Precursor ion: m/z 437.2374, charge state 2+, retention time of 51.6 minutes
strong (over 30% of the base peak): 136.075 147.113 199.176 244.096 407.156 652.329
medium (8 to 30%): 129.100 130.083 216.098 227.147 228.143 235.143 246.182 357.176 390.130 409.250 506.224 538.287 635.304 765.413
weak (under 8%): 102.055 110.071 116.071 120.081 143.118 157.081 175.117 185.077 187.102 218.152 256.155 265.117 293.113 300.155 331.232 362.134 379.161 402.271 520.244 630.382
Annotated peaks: y1 = 147.113, y2 = 218.152, y3 = 331.232, y4 = 402.271, y6 = 630.382, b2 = 244.096, b3 = 357.176, a2 = 216.098, IDA internal = 300.155, immonium E = 102.055
Best match: NEIDALAK
ID confidence: confident
Mods: none
Calculated mass: 872.4603 Da
Matched intensity: 23%
Bond coverage: 6 of 7
From protein: Major cell-binding factor (peb1A, Q0P9X8)
Protein positions: 248-255
Organism: Campylobacter jejuni
Measured neutral mass: 872.460 Da
Residues whose order the peaks leave open: N1-E2

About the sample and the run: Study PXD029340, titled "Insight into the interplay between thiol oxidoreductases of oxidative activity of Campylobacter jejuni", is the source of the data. The sample was taken from Campylobacter jejuni subsp. jejuni 81116. Conditions of this sample: strain: 81116; genome: CP000814; material: cells; extract: periplasmic proteins (osmotic shock, TCA precipitation); medium: BHI with 5% fetal bovine serum; time: 16-18 h; setting: microaerobic, 37 °C. The enzyme used for digestion was trypsin. Measured on Q Exactive.